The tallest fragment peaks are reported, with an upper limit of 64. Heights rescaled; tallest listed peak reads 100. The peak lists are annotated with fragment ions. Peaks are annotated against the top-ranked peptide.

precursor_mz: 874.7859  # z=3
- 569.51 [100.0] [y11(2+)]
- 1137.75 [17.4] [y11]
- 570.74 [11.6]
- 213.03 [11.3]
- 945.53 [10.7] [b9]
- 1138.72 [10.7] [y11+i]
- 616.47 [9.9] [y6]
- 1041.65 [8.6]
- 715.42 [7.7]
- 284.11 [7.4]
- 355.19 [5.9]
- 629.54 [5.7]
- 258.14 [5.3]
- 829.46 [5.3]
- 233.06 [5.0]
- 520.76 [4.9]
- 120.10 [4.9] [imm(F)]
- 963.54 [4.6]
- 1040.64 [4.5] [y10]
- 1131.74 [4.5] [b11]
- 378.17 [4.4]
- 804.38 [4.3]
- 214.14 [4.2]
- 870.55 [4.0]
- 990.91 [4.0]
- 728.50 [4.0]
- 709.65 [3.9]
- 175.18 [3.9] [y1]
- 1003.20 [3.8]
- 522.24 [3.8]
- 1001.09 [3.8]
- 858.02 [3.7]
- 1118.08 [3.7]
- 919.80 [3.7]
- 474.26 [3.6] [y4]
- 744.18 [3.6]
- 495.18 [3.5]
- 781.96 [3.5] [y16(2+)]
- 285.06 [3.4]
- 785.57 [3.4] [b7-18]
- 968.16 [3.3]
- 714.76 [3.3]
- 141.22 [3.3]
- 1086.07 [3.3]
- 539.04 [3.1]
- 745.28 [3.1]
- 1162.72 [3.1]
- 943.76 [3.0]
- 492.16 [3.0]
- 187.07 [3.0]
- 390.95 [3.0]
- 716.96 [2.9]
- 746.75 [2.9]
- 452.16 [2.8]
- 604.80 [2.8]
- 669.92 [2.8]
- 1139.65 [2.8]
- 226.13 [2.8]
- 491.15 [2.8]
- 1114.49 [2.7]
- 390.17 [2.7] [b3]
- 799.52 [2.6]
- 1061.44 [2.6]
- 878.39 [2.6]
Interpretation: IFETLQAAADAPDAAPPDLVAAALDR 99%
Mods: none | Chemical formula: C116H184N30O39 | Precursor error: +0.8 ppm | Matched intensity: 46% | Backbone bonds with an ion: 9 of 25 | Observed mass: 2621.336 Da | Order not fixed by the main ion series: I1-E3, T4-A9, P12-A15, P17-V20, A23-D25

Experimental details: The sample comes from Methylorubrum extorquens PA1. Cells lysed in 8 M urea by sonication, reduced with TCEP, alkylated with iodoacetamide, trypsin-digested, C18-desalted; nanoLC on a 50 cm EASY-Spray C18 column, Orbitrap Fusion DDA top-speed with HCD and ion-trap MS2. Proteins were cut into peptides with trypsin. Peptides were fragmented with HCD and the spectra were recorded on Orbitrap Fusion. MS2 resolution: low (0.5 m/z tolerance).